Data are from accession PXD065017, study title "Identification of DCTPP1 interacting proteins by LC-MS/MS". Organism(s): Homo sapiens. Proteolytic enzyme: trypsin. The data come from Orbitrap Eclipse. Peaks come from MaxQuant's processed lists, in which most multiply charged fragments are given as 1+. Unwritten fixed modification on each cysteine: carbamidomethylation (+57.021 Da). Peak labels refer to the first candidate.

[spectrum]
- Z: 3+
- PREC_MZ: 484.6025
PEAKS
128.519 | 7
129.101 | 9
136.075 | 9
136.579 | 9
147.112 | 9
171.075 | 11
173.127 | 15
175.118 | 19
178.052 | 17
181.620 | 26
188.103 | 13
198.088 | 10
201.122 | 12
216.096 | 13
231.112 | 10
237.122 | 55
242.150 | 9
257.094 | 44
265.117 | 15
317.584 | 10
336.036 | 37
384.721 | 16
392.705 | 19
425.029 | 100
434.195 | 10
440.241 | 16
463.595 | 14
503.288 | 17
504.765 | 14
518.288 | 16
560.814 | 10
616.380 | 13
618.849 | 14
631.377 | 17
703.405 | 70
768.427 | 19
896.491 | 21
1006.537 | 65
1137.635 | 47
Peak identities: 175.12 [y1]; 518.29 [y4]; 631.38 [y5]; 768.43 [y6]; 384.72 [y6^2]; 896.49 [y7]; 1137.64 [y9]; 618.85 [y10^2]; 216.10 [b2]; 440.24 [y7-NH3^2]; 1006.54 [y8-H2O]; 560.81 [y9-NH3^2]; 198.09 [b2-H2O]; 188.10 [a2]
Call: NTVLQQHLETLR
Conf.: firm
Chemical formula: C62H106N20O20
Calculated monoisotopic mass: 1450.7892 Da
Intensity explained: 35%
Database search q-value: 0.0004
Protein: High mobility group protein 20A (HMG20A, Q9NP66)
Protein positions: 278-289
Neutral mass: 1450.786 Da
Residues whose order the peaks leave open: N1-T2, L4-Q5, E9-L11